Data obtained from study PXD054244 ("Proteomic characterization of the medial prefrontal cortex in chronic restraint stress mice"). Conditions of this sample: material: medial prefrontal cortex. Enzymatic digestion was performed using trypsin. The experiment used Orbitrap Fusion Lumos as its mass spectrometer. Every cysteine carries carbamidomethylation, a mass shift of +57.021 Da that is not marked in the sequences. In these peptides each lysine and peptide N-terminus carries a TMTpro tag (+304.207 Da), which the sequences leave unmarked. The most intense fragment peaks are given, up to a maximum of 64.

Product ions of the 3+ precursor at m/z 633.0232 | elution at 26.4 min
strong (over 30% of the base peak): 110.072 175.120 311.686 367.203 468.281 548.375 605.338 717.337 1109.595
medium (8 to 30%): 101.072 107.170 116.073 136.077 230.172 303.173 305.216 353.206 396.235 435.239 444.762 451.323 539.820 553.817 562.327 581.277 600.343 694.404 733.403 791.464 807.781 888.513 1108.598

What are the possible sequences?
YHQYIPPDQK (prob. 99%)

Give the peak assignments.
101.072 = imm Q | 110.072 = imm H | 136.077 = imm Y | 303.173 = b2++ | 305.216 = cleaved tag | 367.203 = b3++ | 396.235 = y4++ | 444.762 = y5++ | 451.323 = y1+ | 468.281 = b1+ | 605.338 = b2+ | 694.404 = y3+ | 733.403 = b3+ | 791.464 = y4+ | 888.513 = y5+

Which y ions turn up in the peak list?
y1, y3, y4 and y5.

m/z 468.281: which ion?
m/z 468.281 is assigned as b1+, that is, the first residue (Y), charge 1+.